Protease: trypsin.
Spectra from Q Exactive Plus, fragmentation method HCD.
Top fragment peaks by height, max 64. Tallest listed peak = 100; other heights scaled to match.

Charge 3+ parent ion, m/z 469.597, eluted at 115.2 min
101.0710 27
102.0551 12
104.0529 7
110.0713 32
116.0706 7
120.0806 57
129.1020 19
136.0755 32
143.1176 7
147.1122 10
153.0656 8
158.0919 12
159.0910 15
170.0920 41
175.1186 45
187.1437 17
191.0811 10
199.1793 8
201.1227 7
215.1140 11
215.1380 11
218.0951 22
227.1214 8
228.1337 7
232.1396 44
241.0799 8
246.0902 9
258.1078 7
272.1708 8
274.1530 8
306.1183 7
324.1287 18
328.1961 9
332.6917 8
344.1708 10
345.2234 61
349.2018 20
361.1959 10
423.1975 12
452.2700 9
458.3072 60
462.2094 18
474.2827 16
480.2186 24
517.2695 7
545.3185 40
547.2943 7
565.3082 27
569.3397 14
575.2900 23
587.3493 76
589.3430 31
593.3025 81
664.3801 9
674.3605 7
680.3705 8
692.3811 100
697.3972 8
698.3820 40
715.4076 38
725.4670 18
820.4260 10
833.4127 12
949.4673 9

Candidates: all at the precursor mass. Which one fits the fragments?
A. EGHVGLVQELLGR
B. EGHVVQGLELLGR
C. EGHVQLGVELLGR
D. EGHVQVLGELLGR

The answer is A, EGHVGLVQELLGR. The b and y ions that match come to 12 for A, 9 for B, 9 for C and 9 for D.

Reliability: 0.99
Peak identities: 175.1186 is y_1, 232.1396 is y_2, 345.2234 is y_3, 458.3072 is y_4, 587.3493 is y_5, 715.4076 is y_6, 324.1287 is b_3, 423.1975 is b_4, 480.2186 is b_5, 593.3025 is b_6, 820.4260 is b_8, 949.4673 is b_9, 158.0919 is y_1-NH3, 215.1140 is y_2-NH3, 328.1961 is y_3-NH3, 569.3397 is y_5-H2O, 697.3972 is y_6-H2O, 698.3820 is y_6-NH3, 349.2018 is y_6-H2O(2+), 306.1183 is b_3-H2O, 462.2094 is b_5-H2O, 575.2900 is b_6-H2O, 674.3605 is b_7-H2O, 102.0551 is a_1, 565.3082 is a_6, 228.1337 is internal VQ, 258.1078 is internal QE, 101.0710 is immonium Q, 110.0713 is immonium H